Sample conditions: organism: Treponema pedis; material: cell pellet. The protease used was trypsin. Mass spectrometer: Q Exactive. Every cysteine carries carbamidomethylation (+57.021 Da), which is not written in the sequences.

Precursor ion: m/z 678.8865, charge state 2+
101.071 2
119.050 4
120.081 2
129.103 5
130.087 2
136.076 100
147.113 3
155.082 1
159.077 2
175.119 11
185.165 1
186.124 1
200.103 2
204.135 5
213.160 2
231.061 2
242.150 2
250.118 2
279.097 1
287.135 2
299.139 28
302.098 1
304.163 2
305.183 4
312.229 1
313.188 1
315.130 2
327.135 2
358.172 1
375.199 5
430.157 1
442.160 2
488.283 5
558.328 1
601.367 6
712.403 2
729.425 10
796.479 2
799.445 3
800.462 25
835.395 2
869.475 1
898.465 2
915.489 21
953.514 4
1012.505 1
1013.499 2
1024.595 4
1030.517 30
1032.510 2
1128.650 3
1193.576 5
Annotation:
* 147.113 = y1
* 204.135 = y2
* 305.183 = y3
* 558.328 = y6
* 1128.650 = y11
* 799.445 = b7
* 953.514 = b9
* 129.103 = y1-H2O
* 130.087 = y1-NH3
* 186.124 = y2-H2O
* 800.462 = y8-H2O
* 120.081 = imm. F
Sequence: IDGRPLFPGVTGK
Probability correct: 99%
Modified residues: none; Chemical formula: C62H101N17O17; Theoretical neutral mass: 1355.7561 Da; Mass error: +1.7 ppm; Explained intensity: 17%; Bond coverage: 6 of 12; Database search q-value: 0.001; Precursor neutral mass: 1355.758 Da; Residues whose order the peaks leave open: I1-D2, G3-F7, P8-G9